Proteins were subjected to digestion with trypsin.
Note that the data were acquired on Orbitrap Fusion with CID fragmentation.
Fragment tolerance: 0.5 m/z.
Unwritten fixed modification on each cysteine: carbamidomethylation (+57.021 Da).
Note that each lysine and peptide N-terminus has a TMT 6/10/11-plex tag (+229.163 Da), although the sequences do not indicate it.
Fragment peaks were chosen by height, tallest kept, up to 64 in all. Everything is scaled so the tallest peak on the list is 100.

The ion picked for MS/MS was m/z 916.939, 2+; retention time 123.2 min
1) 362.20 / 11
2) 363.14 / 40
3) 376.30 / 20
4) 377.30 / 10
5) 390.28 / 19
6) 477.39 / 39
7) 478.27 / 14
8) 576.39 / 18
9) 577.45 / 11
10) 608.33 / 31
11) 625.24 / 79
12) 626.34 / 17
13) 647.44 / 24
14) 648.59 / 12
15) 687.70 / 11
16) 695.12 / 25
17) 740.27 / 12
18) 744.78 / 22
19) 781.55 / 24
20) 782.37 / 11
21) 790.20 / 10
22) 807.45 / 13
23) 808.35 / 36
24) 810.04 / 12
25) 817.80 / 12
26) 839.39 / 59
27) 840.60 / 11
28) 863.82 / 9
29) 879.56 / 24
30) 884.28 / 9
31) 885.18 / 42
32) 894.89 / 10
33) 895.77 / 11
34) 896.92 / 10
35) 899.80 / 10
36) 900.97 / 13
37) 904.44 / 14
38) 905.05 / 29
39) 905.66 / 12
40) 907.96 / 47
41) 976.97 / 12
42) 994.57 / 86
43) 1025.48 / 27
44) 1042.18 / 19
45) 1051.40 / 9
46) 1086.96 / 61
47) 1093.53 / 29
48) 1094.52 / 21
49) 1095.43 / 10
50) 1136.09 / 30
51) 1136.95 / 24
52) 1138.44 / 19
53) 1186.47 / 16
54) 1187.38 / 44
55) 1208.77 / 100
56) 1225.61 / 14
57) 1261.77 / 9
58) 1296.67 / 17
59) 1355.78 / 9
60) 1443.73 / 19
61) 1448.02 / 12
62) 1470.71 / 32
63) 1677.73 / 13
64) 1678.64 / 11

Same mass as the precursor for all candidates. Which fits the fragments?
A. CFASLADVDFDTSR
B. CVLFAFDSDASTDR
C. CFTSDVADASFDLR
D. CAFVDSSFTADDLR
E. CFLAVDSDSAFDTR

It's A: CFASLADVDFDTSR. b and y ions matched to peaks: 22 for A, 5 for B, 6 for C, 4 for D and 4 for E.

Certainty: high, 99%
Peaks accounted for: 362.20 (a1) | 363.14 (y3) | 390.28 (b1) | 608.33 (b3) | 625.24 (y5) | 626.34 (y5 M+1) | 695.12 (b4) | 740.27 (y6) | 808.35 (b5) | 839.39 (y7) | 879.56 (b6) | 907.96 (prec-H2O²⁺) | 994.57 (b7) | 1025.48 (y9) | 1093.53 (b8) | 1094.52 (b8 M+1) | 1138.44 (y10) | 1208.77 (b9) | 1225.61 (y11) | 1296.67 (y12) | 1355.78 (b10) | 1443.73 (y13) | 1470.71 (b11)